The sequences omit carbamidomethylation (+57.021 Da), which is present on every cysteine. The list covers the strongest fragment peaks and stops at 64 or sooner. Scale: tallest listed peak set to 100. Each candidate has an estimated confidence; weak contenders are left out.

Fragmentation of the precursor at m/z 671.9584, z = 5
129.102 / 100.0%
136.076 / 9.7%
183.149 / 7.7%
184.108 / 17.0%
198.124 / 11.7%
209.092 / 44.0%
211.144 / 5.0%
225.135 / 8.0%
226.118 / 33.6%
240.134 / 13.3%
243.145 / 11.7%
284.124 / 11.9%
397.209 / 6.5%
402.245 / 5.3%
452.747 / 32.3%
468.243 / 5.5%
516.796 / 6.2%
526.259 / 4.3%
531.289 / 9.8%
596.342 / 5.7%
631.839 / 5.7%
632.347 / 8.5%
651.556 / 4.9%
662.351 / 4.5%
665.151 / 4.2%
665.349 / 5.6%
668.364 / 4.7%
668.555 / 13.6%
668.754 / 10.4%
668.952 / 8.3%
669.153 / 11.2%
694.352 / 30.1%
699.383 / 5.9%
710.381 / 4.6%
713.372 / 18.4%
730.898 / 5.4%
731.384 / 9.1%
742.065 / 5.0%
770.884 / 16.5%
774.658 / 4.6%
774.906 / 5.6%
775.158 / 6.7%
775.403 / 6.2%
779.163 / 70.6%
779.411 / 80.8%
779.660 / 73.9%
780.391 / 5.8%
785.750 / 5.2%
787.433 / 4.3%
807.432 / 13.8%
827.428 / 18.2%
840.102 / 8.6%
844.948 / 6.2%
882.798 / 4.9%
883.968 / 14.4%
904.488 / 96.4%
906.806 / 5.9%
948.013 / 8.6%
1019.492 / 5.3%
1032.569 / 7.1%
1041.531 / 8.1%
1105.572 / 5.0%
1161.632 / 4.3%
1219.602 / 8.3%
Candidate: NKPGEIAKYMETVKLLDYTEKPLYENLR (prob. 99%)
PTMs: none | Molecular formula: C152H243N37O46S | Theoretical neutral mass: 3354.7534 Da | Error: +0.7 ppm | Share of listed intensity explained: 47% | Backbone bonds with an ion: 19 of 27 | From protein: Serine/threonine-protein kinase VRK1 (VRK1, Q99986) | Residues the ladder does not order: N1-K2, P3-E5, I6-A7, E11-V13, N26-R28
Assignments:
129.102 / 100.0% (none)
136.076 / 9.7% (Y immonium)
183.149 / 7.7% (internal-PL-CO)
184.108 / 17.0% (none)
198.124 / 11.7% (none)
209.092 / 44.0% (none)
211.144 / 5.0% (internal-PL)
225.135 / 8.0% (b2-H2O)
226.118 / 33.6% (b2-NH3)
240.134 / 13.3% (none)
243.145 / 11.7% (b2)
284.124 / 11.9% (internal-PGE)
397.209 / 6.5% (internal-PGEI)
402.245 / 5.3% (y3)
452.747 / 32.3% (y7²⁺)
468.243 / 5.5% (internal-PGEIA)
516.796 / 6.2% (y8²⁺)
526.259 / 4.3% (b5)
531.289 / 9.8% (y4)
596.342 / 5.7% (internal-PGEIAK)
631.839 / 5.7% (y10²⁺)
632.347 / 8.5% (y15³⁺)
651.556 / 4.9% (none)
662.351 / 4.5% (none)
665.151 / 4.2% (none)
665.349 / 5.6% (none)
668.364 / 4.7% (none)
668.555 / 13.6% (precursor-NH3⁵⁺)
668.754 / 10.4% (precursor-NH3⁵⁺ M+1)
668.952 / 8.3% (precursor-NH3⁵⁺ M+2)
669.153 / 11.2% (precursor-NH3⁵⁺ M+3)
694.352 / 30.1% (y5)
699.383 / 5.9% (none)
710.381 / 4.6% (b7)
713.372 / 18.4% (y11²⁺)
730.898 / 5.4% (none)
731.384 / 9.1% (none)
742.065 / 5.0% (y18³⁺)
770.884 / 16.5% (y12²⁺)
774.658 / 4.6% (none)
774.906 / 5.6% (none)
775.158 / 6.7% (none)
775.403 / 6.2% (b20³⁺)
779.163 / 70.6% (none)
779.411 / 80.8% (none)
779.660 / 73.9% (none)
780.391 / 5.8% (none)
785.750 / 5.2% (y19³⁺)
787.433 / 4.3% (none)
807.432 / 13.8% (y6)
827.428 / 18.2% (y13²⁺)
840.102 / 8.6% (y20³⁺)
844.948 / 6.2% (none)
882.798 / 4.9% (y21³⁺)
883.968 / 14.4% (y14²⁺)
904.488 / 96.4% (y7)
906.806 / 5.9% (none)
948.013 / 8.6% (y15²⁺)
1019.492 / 5.3% (none)
1032.569 / 7.1% (none)
1041.531 / 8.1% (none)
1105.572 / 5.0% (none)
1161.632 / 4.3% (y9)
1219.602 / 8.3% (none)

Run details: The origin of the sample is Homo sapiens. The enzyme used for digestion was trypsin. Tandem mass spectra were obtained by HCD.